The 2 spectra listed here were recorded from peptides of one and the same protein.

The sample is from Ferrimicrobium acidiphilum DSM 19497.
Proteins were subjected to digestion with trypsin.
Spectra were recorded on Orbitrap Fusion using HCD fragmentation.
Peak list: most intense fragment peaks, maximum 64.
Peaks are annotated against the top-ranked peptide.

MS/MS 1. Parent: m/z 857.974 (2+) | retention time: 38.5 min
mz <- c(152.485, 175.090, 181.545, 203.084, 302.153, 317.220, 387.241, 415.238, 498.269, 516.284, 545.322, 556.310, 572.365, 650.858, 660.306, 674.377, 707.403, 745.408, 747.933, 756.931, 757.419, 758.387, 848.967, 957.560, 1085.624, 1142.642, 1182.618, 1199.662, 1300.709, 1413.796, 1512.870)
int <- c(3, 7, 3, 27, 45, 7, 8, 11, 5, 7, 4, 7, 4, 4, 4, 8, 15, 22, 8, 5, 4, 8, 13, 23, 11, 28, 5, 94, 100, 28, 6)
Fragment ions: 317.220 y3 +GLK; 545.322 y5 +EV; 674.377 y6 +E; 745.408 y7 +A; 957.560 y9 +VI; 1085.624 y10 +Q; 1142.642 y11 +G; 1199.662 y12 +G; 1300.709 y13 +T; 650.858 y13(2+); 1413.796 y14 +L; 707.403 y14(2+); 1512.870 y15 +V; 756.931 y15(2+); 203.084 b2 +MA; 302.153 b3 +V; 415.238 b4 +L; 516.284 b5 +T; 758.387 b8 +GGQ; 747.933 y15-H2O(2+); 498.269 b5-H2O; 175.090 a2; 387.241 a4; 848.967 precursor-H2O(2+)
Leading candidate: MAVLTGGQVIAEEVGLK, near certain

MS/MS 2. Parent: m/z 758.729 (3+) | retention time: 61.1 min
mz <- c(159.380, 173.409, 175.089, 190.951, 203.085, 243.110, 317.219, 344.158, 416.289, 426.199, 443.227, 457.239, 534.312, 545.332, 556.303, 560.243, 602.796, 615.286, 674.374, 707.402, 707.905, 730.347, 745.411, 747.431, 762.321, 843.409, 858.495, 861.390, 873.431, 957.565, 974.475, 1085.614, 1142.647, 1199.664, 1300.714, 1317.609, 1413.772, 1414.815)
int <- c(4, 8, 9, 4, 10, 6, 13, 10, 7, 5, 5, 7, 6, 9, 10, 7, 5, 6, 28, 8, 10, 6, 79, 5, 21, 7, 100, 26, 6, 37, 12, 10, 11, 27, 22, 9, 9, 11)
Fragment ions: 317.219 y3 +GLK; 416.289 y4 +V; 545.332 y5 +E; 674.374 y6 +E; 745.411 y7 +A; 858.495 y8 +I; 957.565 y9 +V; 1085.614 y10 +Q; 1142.647 y11 +G; 1199.664 y12 +G; 1300.714 y13 +T; 707.402 y14(2+) +L; 203.085 b2 +AM; 560.243 b5 +LQ[+0.9840]D; 762.321 b7 +MA; 861.390 b8 +V; 974.475 b9 +L; 1317.609 b13; 534.312 y10-H2O(2+); 175.089 a2; 243.110 GGQ internal; 344.158 TGGQ internal; 707.905 y14(2+)+i
Leading candidate: AMLQ[+0.9840]DMAVLTGGQVIAEEVGLK, very likely

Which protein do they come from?
Chaperonin GroEL (groEL2, A0A0D8FX83).

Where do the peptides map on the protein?
AMLQDMAVLTGGQVIAEEVGLK (285-306), MAVLTGGQVIAEEVGLK (290-306).

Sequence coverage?
The peptides include 22 of the 550 residues of the protein (4%).